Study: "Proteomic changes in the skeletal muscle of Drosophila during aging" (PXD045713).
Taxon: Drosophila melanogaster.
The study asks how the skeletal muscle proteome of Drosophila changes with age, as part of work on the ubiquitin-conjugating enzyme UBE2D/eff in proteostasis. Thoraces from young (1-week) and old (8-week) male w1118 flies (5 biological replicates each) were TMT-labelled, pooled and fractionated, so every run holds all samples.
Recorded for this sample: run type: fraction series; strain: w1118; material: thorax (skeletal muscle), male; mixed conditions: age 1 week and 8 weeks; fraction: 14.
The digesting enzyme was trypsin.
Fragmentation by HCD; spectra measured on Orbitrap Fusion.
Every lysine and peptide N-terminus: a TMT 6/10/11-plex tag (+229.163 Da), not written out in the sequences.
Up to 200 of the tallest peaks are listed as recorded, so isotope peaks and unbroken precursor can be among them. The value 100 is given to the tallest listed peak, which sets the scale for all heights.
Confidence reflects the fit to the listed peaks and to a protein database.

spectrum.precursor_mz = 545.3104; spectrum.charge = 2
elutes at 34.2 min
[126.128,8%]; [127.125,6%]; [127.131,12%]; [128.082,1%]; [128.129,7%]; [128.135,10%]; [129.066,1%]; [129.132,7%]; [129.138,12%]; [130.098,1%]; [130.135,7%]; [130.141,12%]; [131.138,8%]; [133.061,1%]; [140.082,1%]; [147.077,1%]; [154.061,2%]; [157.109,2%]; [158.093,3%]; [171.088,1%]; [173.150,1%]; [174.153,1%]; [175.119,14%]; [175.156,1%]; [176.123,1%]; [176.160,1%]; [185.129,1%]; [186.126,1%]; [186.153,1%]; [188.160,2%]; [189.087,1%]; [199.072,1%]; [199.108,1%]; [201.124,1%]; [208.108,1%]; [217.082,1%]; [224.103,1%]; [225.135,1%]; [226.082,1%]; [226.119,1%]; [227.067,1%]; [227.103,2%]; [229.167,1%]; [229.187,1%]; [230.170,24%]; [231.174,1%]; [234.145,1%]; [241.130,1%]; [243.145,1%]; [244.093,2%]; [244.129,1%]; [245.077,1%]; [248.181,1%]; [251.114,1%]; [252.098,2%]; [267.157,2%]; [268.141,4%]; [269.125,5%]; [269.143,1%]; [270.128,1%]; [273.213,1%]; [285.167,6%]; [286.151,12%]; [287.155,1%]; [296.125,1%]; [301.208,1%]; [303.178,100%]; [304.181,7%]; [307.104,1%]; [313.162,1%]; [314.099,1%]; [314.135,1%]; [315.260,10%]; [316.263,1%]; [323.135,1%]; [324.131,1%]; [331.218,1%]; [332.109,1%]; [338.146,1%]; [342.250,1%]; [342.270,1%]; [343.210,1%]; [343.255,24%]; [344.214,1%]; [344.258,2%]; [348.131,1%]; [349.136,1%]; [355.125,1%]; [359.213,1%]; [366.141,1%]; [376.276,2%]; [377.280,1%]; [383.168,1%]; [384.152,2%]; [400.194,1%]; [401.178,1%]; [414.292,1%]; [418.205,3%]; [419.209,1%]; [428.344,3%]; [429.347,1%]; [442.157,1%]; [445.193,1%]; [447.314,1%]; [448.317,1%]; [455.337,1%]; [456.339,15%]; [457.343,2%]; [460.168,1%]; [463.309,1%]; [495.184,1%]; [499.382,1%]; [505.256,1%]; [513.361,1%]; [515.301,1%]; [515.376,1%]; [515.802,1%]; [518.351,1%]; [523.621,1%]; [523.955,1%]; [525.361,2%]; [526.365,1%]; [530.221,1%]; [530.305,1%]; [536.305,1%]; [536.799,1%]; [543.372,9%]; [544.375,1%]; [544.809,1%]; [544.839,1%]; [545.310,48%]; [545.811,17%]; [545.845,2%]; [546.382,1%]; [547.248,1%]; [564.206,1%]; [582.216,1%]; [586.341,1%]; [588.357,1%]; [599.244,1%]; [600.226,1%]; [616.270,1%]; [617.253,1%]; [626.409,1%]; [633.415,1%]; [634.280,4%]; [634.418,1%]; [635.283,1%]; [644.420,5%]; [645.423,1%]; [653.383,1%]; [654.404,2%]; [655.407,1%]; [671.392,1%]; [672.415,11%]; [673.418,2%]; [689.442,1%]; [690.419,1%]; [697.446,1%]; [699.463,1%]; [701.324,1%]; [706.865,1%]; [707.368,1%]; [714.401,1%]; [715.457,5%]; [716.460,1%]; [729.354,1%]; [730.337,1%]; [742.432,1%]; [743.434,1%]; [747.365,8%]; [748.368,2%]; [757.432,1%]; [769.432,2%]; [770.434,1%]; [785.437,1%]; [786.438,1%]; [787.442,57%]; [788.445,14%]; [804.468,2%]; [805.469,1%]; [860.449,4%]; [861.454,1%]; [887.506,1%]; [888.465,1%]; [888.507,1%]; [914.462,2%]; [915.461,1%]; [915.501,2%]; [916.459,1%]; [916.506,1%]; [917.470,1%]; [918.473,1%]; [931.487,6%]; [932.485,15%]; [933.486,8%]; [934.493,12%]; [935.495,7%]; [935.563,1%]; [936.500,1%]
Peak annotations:
175.119 y1+ +R
303.178 y2+ +Q
418.205 y3+ +D
547.248 y4+ +E
634.280 y5+ +S
747.365 y6+ +I
343.255 b1+ +L
456.339 b2+ +I
543.372 b3+ +S
672.415 b4+ +E
787.442 b5+ +D
915.501 b6+ +Q
157.109 y1-H2O+
158.093 y1-NH3+
285.167 y2-H2O+
286.151 y2-NH3+
400.194 y3-H2O+
401.178 y3-NH3+
530.221 y4-NH3+
616.270 y5-H2O+
617.253 y5-NH3+
729.354 y6-H2O+
730.337 y6-NH3+
525.361 b3-H2O+
654.404 b4-H2O+
769.432 b5-H2O+
315.260 a1+
428.344 a2+
515.376 a3+
644.420 a4+
887.506 a6+
536.305 precursor-H2O++
536.799 precursor-NH3++
545.310 precursor++
189.087 SE-CO internal
199.072 SE-H2O internal
201.124 IS internal
217.082 SE internal
227.067 ED-H2O internal
244.093 DQ internal
245.077 ED internal
314.099 SED-H2O internal
332.109 SED internal
445.193 ISED internal
460.168 SEDQ internal
230.170 tag ion
126.128 reporter ion
127.125 reporter ion
127.131 reporter ion
128.129 reporter ion
128.135 reporter ion
129.132 reporter ion
129.138 reporter ion
130.135 reporter ion
130.141 reporter ion
131.138 reporter ion
176.123 y1+ M+1
231.174 tag ion M+1
287.155 y2-NH3+ M+1
304.181 y2+ M+1
316.263 a1+ M+1
344.258 b1+ M+1
419.209 y3+ M+1
429.347 a2+ M+1
457.343 b2+ M+1
526.365 b3-H2O+ M+1
544.375 b3+ M+1
545.811 precursor++ M+1
635.283 y5+ M+1
645.423 a4+ M+1
655.407 b4-H2O+ M+1
673.418 b4+ M+1
748.368 y6+ M+1
770.434 b5-H2O+ M+1
788.445 b5+ M+1
888.507 a6+ M+1
916.506 b6+ M+1
Possible identities:
* LISEDQR (99%)
Elemental formula: C43[13C]4H81N12[15N]O16
Precursor mass error: +3.1 ppm
Bond coverage: 6 of 6
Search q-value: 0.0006
Protein's organism: Drosophila melanogaster